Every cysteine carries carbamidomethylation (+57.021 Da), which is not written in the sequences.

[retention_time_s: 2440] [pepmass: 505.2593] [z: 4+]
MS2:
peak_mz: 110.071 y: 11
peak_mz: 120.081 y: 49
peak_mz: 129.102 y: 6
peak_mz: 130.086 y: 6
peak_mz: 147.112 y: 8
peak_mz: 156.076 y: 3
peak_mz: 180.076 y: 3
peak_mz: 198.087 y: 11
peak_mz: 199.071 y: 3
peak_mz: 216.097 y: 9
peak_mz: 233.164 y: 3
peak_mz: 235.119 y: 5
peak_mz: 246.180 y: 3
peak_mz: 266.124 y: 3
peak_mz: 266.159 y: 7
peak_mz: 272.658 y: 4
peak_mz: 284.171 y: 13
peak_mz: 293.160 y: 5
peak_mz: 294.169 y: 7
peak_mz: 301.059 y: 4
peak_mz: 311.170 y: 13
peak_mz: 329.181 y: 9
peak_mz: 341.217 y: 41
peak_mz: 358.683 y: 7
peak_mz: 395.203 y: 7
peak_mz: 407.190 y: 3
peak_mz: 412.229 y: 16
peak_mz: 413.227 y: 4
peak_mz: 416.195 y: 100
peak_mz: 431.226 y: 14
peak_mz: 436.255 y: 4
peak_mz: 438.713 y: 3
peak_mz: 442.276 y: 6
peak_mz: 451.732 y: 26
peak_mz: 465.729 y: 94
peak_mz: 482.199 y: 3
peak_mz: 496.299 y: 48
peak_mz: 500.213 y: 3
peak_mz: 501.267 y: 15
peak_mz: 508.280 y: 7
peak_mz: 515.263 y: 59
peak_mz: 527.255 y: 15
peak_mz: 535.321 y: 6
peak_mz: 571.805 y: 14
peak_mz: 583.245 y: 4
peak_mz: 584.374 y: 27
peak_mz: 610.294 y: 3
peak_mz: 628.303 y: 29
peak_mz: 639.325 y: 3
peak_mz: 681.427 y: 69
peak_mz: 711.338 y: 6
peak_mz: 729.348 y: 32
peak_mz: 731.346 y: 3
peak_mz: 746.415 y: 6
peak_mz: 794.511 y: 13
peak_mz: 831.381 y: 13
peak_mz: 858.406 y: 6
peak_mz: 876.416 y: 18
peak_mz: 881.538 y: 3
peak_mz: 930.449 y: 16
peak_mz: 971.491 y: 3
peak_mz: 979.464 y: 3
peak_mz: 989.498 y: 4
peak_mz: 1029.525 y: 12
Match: RHHLGDDVVLFTTDGAHK
Posterior probability: 99%
Modifications: none
Matched intensity: 62%
Precursor neutral mass: 2017.008 Da
Labelled peaks: immonium H at 110.071, immonium F at 120.081, y1-H2O at 129.102, y1-NH3 at 130.086, y1 at 147.112, internal GAH at 266.124, y2-H2O at 266.159, b4^2 at 272.658, y2 at 284.171, b2 at 294.169, b6^2 at 358.683, y4-NH3 at 395.203, b7-H2O^2 at 407.190, y4 at 412.229, b7^2 at 416.195, b3 at 431.226, y8^2 at 438.713, b8^2 at 465.729, b9^2 at 515.263, y5 at 527.255, b10^2 at 571.805, y6-H2O at 610.294, y6 at 628.303, y7-H2O at 711.338, y7 at 729.348, b7 at 831.381, y8-H2O at 858.406, y8 at 876.416, b8 at 930.449, y9-H2O at 971.491, y9 at 989.498, b9 at 1029.525

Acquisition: Sampled organism(s): Homo sapiens. Which fragmentation method? HCD.